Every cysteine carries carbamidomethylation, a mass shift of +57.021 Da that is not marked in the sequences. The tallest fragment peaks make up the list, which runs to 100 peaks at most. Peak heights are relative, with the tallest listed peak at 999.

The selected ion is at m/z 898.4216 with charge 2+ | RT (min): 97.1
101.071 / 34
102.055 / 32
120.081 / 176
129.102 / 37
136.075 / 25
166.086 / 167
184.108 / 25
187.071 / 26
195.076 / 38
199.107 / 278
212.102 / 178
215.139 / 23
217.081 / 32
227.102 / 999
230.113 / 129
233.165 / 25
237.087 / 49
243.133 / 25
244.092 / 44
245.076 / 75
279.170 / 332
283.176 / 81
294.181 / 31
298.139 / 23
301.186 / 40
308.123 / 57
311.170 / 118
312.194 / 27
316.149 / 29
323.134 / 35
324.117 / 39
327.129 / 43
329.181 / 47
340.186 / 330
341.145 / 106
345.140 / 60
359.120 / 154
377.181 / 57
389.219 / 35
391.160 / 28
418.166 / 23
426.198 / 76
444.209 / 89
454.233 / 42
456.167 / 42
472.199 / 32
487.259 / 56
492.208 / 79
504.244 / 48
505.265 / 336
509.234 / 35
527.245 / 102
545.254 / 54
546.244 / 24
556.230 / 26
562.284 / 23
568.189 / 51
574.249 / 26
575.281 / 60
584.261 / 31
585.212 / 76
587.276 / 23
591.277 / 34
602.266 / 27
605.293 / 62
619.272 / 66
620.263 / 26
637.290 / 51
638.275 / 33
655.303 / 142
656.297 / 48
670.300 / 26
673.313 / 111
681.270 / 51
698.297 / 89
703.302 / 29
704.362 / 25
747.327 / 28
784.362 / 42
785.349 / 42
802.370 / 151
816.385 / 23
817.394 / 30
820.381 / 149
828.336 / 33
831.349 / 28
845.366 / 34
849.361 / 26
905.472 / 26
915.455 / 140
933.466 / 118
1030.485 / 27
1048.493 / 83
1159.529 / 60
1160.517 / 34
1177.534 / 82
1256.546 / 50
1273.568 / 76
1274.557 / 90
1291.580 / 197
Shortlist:
1. AGTVDTQFIDENPELF | 0.99
PTMs: none
Calculated mass: 1794.8312 Da
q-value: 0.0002
Source protein: Pyruvate carboxylase, mitochondrial (PC, P11498)
Fragment assignments:
mz,ion
227.102,internal-PE
505.265,y4
279.170,y2
340.186,internal-PEL
199.107,internal-PE-28
1291.580,b12
212.102,b3-18
120.081,Imm-F
166.086,y1
359.120,internal-DEN
802.370,b8-18
820.381,b8
655.303,b7-18
915.455,b9-18
230.113,b3
311.170,b4-18
933.466,b9
673.313,b7
341.145,internal-ENP
527.245,b6-18
1274.557,b12-17
444.209,b5
1048.493,b10
1177.534,b11
492.208,internal-DTQF
426.198,b5-18
1273.568,b12-18
245.076,internal-DE
1159.529,b11-18
345.140,internal-DTQ
377.181,internal-TQF
487.259,y4-18
545.254,b6
504.244,internal-QFID
329.181,b4
244.092,internal-EN
327.129,internal-DTQ-18
301.186,a4
389.219,internal-QFI
323.134,internal-ENP-18
101.071,a2
1160.517,b11-17
845.366,y7-18
217.081,internal-DT
102.055,Imm-E
472.199,internal-IDEN
316.149,internal-TVD
1030.485,b10-18
905.472,a9
243.133,internal-EL
215.139,internal-EL-28
298.139,internal-TVD-18

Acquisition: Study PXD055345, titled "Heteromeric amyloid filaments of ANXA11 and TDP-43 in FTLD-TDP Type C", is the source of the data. Derived from Homo sapiens. Recorded for this sample: material: prefrontal cortex, sarkosyl-insoluble filament extract; clinical group: FTLD-TDP type C; extract: sarkosyl-insoluble, chymotrypsin digest; fraction: 2. Peptides were produced with chymotrypsin as the protease. Spectra were recorded on Q Exactive Plus using HCD fragmentation.